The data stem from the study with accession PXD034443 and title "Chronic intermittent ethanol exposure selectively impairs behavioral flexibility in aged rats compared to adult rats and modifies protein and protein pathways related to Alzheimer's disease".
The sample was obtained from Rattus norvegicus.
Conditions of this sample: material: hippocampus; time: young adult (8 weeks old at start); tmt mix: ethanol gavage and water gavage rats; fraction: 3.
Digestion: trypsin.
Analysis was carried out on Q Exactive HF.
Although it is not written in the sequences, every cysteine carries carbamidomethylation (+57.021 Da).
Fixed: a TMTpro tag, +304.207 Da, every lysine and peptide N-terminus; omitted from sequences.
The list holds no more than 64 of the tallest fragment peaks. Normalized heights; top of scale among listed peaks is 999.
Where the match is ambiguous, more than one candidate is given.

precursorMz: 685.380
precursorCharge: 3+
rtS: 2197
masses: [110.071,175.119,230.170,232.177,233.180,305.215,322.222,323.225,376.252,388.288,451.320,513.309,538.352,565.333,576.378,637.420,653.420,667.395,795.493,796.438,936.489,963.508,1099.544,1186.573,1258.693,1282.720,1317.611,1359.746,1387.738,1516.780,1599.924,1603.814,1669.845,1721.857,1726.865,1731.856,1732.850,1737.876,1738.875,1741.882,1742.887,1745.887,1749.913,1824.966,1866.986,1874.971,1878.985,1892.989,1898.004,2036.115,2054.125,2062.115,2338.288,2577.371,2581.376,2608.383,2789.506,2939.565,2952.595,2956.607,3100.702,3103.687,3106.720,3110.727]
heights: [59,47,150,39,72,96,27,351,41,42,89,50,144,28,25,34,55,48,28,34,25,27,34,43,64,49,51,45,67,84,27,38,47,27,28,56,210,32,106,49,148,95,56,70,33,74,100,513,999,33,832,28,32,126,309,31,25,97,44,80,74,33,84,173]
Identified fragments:
451.320  y1 +K
538.352  y2 +S
667.395  y3 +E
796.438  y4 +E
1099.544  y7 +SSE
1186.573  y8 +S
1317.611  y9 +M
565.333  b5++
1258.693  b6 +E
1387.738  b7 +E
1516.780  b8 +E
1603.814  b9 +S
1359.746  a7
2054.125  precursor
305.215  intact tag
Putative peptide: KMSSSEEESK
ID confidence: probable
Modified residues: only the fixed ones
Share of listed intensity explained: 25%
Source protein: Tyrosine--tRNA ligase, cytoplasmic (Yars1, Q4KM49)
Organism: Rattus norvegicus
Observed mass: 2053.118 Da
Termini: one end was not made by the enzyme
Order not shown by the fragments: none